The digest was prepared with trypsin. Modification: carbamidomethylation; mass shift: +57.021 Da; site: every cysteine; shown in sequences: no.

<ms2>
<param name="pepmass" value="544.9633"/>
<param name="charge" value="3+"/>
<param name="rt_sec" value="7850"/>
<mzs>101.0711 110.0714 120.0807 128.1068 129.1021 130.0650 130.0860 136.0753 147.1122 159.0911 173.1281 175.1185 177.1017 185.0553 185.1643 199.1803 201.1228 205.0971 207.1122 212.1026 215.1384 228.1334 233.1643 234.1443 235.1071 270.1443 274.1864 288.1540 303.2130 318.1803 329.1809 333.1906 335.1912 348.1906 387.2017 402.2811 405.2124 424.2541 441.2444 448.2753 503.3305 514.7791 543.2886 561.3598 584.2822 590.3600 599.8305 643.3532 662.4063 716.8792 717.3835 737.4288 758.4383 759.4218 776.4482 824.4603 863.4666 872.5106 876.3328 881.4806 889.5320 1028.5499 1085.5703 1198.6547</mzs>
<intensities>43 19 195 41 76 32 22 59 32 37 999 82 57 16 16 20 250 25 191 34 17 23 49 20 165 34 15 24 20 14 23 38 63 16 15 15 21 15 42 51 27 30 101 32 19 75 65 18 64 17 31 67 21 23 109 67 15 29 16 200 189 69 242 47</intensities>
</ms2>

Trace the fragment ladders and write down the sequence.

The 3+ precursor at m/z 544.9633 corresponds to a neutral mass of 1631.868 Da.

Beginning at water plus a proton (19.018), read the y ions from the C-terminus:
y1 175.1185: +156.1007 = R
y2 303.2130: +128.0945 = K
y3 402.2811: +99.0681 = V
y4 503.3305: +101.0494 = T
y5 590.3600: +87.0295 = S
y6 737.4288: +147.0688 = F
y7 824.4603: +87.0315 = S
y8 881.4806: +57.0203 = G
y9 1028.5499: +147.0693 = F
y10 1085.5703: +57.0204 = G
y11 1198.6547: +113.0844 = L/I
Difference between MH+ and the last y ion: 434.22 = a gap, left open

b ions in order from the N-terminus, measured from a proton (1.007):
b2 201.1228: +200.1155 = a gap, perhaps L/I + S, or T + V
b3 288.1540: +87.0312 = S

Joining the ladders at b 288.1540 and y 1198.6547: 147.07 = F

Reading, N- to C-terminus: (200.1155 Da)SFLGFGSFSTVKR (unresolved stretches are given as masses). L stands for leucine or isoleucine, which have the same mass.

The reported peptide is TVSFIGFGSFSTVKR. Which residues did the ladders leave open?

- TV: calculated 200.116, observed 200.1155
Its calculated mass is 1631.867 Da, and the precursor gives 1631.868.

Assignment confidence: 99%
Peak identities: 175.12: y1; 303.21: y2; 402.28: y3; 503.33: y4; 590.36: y5; 737.43: y6; 824.46: y7; 881.48: y8; 441.24: y8++; 1028.55: y9; 514.78: y9++; 1085.57: y10; 543.29: y10++; 1198.65: y11; 599.83: y11++; 716.88: y13++; 201.12: b2; 288.15: b3; 863.47: y8-H2O; 270.14: b3-H2O; 173.13: a2; 177.10: internal-GF-CO; 205.10: internal-GF; 207.11: internal-SF-CO; 235.11: internal-SF; 318.18: internal-FIG; 348.19: internal-SFI; 405.21: internal-SFIG; 120.08: immonium F